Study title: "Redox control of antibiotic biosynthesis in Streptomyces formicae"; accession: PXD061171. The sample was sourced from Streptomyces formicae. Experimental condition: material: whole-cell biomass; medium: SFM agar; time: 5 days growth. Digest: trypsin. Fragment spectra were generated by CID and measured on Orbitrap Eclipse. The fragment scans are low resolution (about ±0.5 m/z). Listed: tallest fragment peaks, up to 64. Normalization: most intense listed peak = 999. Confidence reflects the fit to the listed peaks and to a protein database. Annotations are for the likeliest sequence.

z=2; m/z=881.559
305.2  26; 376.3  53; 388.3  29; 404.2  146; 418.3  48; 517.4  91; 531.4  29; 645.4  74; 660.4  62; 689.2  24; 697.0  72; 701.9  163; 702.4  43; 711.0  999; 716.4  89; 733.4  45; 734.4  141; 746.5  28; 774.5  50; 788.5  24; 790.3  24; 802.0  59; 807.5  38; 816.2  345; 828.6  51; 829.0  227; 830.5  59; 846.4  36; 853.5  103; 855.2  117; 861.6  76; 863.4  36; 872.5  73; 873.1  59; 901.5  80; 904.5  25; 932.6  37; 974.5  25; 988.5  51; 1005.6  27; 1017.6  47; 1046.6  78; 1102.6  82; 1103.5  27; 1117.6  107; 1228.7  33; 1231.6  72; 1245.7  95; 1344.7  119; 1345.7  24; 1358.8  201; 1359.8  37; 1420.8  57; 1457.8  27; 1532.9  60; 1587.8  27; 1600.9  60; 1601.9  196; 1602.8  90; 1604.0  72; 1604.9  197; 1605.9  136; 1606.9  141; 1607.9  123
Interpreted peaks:
mz,ion
774.5,y4
861.6,y5 +S
932.6,y6 +A
1046.6,y7 +N
1117.6,y8 +A
1245.7,y9 +Q
1358.8,y10 +I
404.2,b1 +[+304.2071]-V
517.4,b2 +I
645.4,b3 +Q
716.4,b4 +A
830.5,b5 +N
901.5,b6 +A
988.5,b7 +S
1420.8,b8 +K[+304.2071]
711.0,b8++
816.2,b10++ +PL
1228.7,y9-NH3
701.9,b8-H2O++
376.3,a1
1359.8,y10 13C
ID: [+304.2071]-VIQANASK[+304.2071]PLL
Estimated confidence: 0.99
Modified residues: a TMTpro tag on the N-terminus and a TMTpro tag on K8 | Molecular formula: C68[13C]14H142N16[15N]4O21 | Theoretical neutral mass: 1761.1010 Da | From protein: Chaperonin GroEL (groEL, A0A291QDT9) | Taxon: Streptomyces formicae | Precursor neutral mass: 1761.103 Da | Specificity: one end was not made by the enzyme